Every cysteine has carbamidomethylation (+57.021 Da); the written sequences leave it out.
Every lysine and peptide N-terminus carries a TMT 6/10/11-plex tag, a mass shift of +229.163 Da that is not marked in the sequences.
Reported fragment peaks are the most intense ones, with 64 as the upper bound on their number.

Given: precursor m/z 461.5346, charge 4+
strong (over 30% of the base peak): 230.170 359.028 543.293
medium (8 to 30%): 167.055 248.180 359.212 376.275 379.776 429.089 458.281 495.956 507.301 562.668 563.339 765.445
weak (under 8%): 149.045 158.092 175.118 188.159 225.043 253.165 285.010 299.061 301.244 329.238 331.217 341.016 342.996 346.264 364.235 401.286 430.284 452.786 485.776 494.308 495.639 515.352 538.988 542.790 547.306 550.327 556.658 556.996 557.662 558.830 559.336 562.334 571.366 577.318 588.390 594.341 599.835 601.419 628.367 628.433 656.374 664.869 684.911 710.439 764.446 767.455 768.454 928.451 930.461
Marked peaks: 230.170 [tag ion], 331.217 [a1], 359.212 [b1], 364.235 [b4^2], 376.275 [y1], 379.776 [y4^2], 430.284 [a2], 458.281 [b2], 485.776 [b6^2], 494.308 [y6^2], 495.639 [y10^3], 515.352 [y2-NH3], 543.293 [b7^2], 550.327 [y7-NH3^2], 558.830 [y7^2], 571.366 [b3], 599.835 [b8^2], 628.367 [y8-NH3^2], 628.433 [y3-NH3], 656.374 [b9^2], 684.911 [y9-NH3^2], 710.439 [b4-NH3]
Peptide call: EVLRENDLLRK, 0.99
Chemical formula: C75[13C]8H145N21[15N]2O23 | Monoisotopic mass: 1842.1093 Da | Precursor mass error: +0.0 ppm | Matched intensity: 43% | Bond coverage: 10 of 10 | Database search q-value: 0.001 | Protein: ELKS/Rab6-interacting/CAST family member 1 (ERC1, Q8IUD2) | Observed mass: 1842.109 Da | Order not fixed by the main ion series: none

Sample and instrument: Organism(s): Homo sapiens. Recorded for this sample: material: lung tissue; clinical group: never-smoker lung adenocarcinoma without EGFR or ALK alteration; extract: tryptic peptides, high-pH reversed-phase fraction, global proteome; fraction: 2. Cleaved with trypsin. Recorded with HCD fragmentation (instrument: Q Exactive).